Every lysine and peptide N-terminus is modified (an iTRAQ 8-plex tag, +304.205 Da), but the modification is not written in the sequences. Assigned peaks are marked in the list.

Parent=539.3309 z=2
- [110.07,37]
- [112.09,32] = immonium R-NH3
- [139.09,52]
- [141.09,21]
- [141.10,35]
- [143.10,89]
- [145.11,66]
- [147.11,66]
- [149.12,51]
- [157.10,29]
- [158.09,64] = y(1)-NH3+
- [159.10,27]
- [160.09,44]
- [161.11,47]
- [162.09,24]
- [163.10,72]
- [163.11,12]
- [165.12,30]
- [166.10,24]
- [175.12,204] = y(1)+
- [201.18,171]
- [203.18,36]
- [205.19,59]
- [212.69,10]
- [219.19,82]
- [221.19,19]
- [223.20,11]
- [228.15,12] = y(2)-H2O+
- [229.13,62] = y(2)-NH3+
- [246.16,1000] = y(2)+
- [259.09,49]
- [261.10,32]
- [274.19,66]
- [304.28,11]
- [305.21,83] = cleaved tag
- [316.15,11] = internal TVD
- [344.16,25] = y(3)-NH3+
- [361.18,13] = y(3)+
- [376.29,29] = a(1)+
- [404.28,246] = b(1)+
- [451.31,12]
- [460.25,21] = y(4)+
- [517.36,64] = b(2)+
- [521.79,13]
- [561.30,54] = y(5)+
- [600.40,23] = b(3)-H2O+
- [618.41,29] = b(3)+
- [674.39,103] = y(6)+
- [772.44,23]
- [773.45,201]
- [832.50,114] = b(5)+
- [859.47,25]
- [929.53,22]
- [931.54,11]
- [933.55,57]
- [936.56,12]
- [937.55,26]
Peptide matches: {"VLTVDAR": 0.99}
Modified residues: only the fixed ones | Calculated mass: 1076.6497 Da | Precursor error: -2.2 ppm | Explained intensity: 57% | Neutral mass: 1076.647 Da | Residues the ladder does not order: none

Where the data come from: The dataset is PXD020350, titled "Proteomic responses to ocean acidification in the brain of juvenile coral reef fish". The sample was obtained from Acanthochromis polyacanthus. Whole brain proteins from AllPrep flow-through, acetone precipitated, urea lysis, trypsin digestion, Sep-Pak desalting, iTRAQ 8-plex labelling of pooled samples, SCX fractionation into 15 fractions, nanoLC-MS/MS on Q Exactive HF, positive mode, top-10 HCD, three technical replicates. Experimental condition: material: whole brain; time: juvenile, 5 weeks old; extract: protein, tryptic peptides, SCX fractionated; mixed channels: control and elevated CO2 (short-term, long-term, inter-generational) for sensitive and tolerant parental phenotypes. Peptides were generated by digestion with trypsin. MS used: Q Exactive HF.